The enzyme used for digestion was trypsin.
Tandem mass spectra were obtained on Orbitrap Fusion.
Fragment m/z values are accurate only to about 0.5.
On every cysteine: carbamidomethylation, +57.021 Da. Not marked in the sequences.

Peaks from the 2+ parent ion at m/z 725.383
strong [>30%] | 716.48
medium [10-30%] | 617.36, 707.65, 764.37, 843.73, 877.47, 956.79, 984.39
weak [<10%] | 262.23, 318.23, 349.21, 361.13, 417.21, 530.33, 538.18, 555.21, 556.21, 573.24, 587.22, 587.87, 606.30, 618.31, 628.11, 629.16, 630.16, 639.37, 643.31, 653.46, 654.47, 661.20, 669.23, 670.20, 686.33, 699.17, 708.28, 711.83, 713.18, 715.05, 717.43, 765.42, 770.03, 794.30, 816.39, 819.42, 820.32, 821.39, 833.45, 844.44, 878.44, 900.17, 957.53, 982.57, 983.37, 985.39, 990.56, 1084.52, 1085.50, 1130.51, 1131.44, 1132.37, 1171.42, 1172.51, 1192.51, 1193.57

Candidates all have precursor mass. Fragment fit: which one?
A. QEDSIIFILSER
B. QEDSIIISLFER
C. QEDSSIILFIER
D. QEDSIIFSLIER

D fits best. Number of matched b and y ions: 9 for A, 7 for B, 4 for C and 11 for D.

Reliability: confident, 99%
Peak labels:
mz,ion
417.21,y3
530.33,y4
555.21,b5-H2O
556.21,b5-NH3
573.24,b5
617.36,y5
618.31,y5 isotope
669.23,b6-NH3
670.20,b6-NH3 isotope
686.33,b6
716.48,precursor-H2O++
764.37,y6
765.42,y6 isotope
816.39,b7-NH3
833.45,b7
877.47,y7
878.44,y7 isotope
990.56,y8
1192.51,y10
1193.57,y10 isotope